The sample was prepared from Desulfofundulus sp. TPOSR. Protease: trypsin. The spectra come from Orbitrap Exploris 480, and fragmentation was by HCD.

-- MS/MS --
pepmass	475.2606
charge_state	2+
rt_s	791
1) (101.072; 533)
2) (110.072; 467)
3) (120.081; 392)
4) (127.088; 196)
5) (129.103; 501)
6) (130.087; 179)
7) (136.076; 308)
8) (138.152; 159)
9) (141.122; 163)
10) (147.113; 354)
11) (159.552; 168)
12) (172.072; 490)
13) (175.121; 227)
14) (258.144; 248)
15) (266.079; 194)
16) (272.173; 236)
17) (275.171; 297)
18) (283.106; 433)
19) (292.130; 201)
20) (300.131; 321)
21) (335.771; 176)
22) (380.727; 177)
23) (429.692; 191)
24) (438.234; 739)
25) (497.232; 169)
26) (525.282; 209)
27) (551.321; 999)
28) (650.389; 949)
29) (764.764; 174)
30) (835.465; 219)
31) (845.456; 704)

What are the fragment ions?
147.113 -> y1 +K, 275.171 -> y2 +Q, 438.234 -> y3 +Y, 551.321 -> y4 +L, 650.389 -> y5 +V, 835.465 -> y7 +GQ, 172.072 -> b2 +NG, 300.131 -> b3 +Q, 129.103 -> y1-H2O, 130.087 -> y1-NH3, 258.144 -> y2-NH3, 283.106 -> b3-NH3, 292.130 -> int(YQ), 101.072 -> imm Q, 136.076 -> imm Y

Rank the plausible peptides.
NGQVLYQK (99%)